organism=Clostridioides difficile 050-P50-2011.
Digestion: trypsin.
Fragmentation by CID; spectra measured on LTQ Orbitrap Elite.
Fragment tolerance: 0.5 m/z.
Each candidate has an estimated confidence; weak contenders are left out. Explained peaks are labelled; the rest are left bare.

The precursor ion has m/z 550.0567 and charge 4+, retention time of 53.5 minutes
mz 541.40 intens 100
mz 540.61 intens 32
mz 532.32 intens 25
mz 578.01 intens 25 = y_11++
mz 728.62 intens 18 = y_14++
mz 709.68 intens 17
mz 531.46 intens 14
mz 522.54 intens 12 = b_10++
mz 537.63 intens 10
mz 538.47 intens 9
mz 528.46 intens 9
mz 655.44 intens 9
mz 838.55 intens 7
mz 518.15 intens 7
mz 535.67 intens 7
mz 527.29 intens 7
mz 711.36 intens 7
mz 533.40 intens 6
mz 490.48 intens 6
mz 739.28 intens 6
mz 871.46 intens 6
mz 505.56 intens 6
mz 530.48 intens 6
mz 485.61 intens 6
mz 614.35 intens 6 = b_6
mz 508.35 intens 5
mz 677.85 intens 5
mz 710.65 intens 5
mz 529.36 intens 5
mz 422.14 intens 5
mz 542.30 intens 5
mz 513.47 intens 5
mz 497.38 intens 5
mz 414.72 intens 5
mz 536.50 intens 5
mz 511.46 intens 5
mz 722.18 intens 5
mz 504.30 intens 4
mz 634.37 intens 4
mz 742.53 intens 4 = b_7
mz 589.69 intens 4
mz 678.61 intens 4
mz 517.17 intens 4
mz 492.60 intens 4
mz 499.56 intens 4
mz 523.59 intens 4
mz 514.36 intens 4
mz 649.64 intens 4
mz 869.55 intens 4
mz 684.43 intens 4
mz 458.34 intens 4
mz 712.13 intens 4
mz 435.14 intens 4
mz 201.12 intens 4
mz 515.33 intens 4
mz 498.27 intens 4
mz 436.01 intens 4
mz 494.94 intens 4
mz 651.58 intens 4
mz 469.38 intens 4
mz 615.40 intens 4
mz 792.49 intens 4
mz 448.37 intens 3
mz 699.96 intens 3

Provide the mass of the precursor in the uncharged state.
The calculation (m/z − 1.00728) × 4 returns 2196.198 Da.

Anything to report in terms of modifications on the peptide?
No reportable modification.

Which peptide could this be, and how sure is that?
SKVDALQTSLPDDAAKPTVLK
Posterior probability: 99%
Other candidates: nothing close

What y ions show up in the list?
y11 and y14.